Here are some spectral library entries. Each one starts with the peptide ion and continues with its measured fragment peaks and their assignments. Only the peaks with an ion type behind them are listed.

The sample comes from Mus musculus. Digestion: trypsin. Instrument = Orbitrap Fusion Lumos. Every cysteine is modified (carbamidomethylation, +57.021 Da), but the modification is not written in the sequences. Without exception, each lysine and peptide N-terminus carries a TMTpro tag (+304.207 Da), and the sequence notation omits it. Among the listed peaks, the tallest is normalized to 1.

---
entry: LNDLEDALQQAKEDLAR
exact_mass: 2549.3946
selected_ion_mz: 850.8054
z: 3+
mz_array: [158.092, 175.119, 246.156, 305.214, 343.161, 359.240, 390.303, 418.298, 474.266, 532.341, 647.368, 760.452, 1004.521, 1075.558, 1217.682, 1234.706, 1362.764, 1475.847, 1546.888]
intensity_array: [0.104, 0.568, 0.107, 0.616, 0.099, 1.000, 0.236, 0.580, 0.285, 0.155, 0.937, 0.244, 0.695, 0.317, 0.125, 0.254, 0.335, 0.188, 0.193]
assignment: ["y1-NH3", "y1", "y2", "tag ion", "internal NDL", "y3", "a1", "b1", "y4", "b2", "b3", "b4", "b6", "b7", "y8-NH3", "y8", "y9", "y10", "y11"]
Match confidence: 99%

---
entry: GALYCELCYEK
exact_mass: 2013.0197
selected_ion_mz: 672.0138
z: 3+
mz_array: [136.075, 262.085, 290.080, 296.106, 305.214, 324.101, 362.235, 433.272, 451.320, 453.144, 518.361, 546.357, 562.351, 580.362, 681.425, 709.420, 743.425, 841.454, 869.449, 903.455, 970.497, 998.491, 1111.576]
intensity_array: [0.576, 0.041, 0.139, 0.171, 0.217, 0.055, 0.090, 0.392, 0.741, 0.054, 0.084, 1.000, 0.104, 0.393, 0.108, 0.646, 0.268, 0.061, 0.199, 0.173, 0.122, 0.447, 0.078]
assignment: ["immonium Y", "internal CE-CO", "internal CE", "internal YC-CO", "tag ion", "internal YC", "b1", "b2", "y1", "internal YCE", "a3", "b3", "y2-H2O", "y2", "a4", "b4", "y3", "a5", "b5", "y4", "a6", "b6", "b7"]
Match confidence: 99%

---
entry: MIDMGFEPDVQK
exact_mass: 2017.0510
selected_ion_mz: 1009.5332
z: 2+
mz_array: [120.080, 213.087, 305.214, 312.154, 408.259, 436.255, 440.214, 451.319, 521.344, 549.337, 562.352, 579.377, 664.365, 678.445, 795.404, 852.426, 890.525, 971.500, 999.496, 1019.571, 1100.546, 1128.537, 1340.615, 1354.691]
intensity_array: [0.231, 0.257, 1.000, 0.093, 0.307, 0.826, 0.078, 0.999, 0.102, 0.103, 0.129, 0.288, 0.792, 0.244, 0.195, 0.397, 0.456, 0.233, 0.232, 0.088, 0.108, 0.262, 0.165, 0.132]
assignment: ["immonium F", "internal PD", "tag ion", "internal PDV", "a1", "b1", "internal PDVQ", "y1", "a2", "b2", "y2-NH3", "y2", "b3", "y3", "b4", "b5", "y5", "a6", "b6", "y6", "a7", "b7", "b9", "y9"]
Match confidence: 99%

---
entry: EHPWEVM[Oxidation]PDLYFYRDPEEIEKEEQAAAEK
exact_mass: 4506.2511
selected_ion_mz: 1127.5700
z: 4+
mz_array: [110.071, 235.118, 256.144, 284.139, 305.214, 316.129, 406.261, 413.181, 415.196, 434.256, 451.319, 512.249, 541.782, 543.320, 571.315, 580.362, 615.301, 651.399, 668.368, 722.435, 793.472, 826.453, 854.445, 904.503, 921.530, 955.492, 983.490, 1050.573, 1054.563, 1082.555, 1165.593, 1229.590, 1377.673, 2209.186, 2235.082]
intensity_array: [0.140, 0.127, 0.101, 0.138, 0.222, 0.048, 0.147, 0.197, 0.058, 0.855, 0.307, 0.059, 0.056, 0.458, 1.000, 0.133, 0.050, 0.225, 0.047, 0.224, 0.172, 0.070, 0.068, 0.040, 0.080, 0.096, 0.379, 0.068, 0.157, 0.184, 0.126, 0.063, 0.095, 0.120, 0.129]
assignment: ["immonium H", "internal HP", "internal PW-CO", "internal PW", "tag ion", "internal WE", "a1", "internal PWE", "internal WEV", "b1", "y1", "internal PWEV", "b6(2+)", "a2", "b2", "y2", "b7(2+)", "y3", "b3", "y4", "y5", "a4", "b4", "y6-NH3", "y6", "a5", "b5", "y7", "a6", "b6", "b7-CH4SO", "b7", "b9-CH4SO", "y14", "b15-CH4SO"]
Match confidence: 99%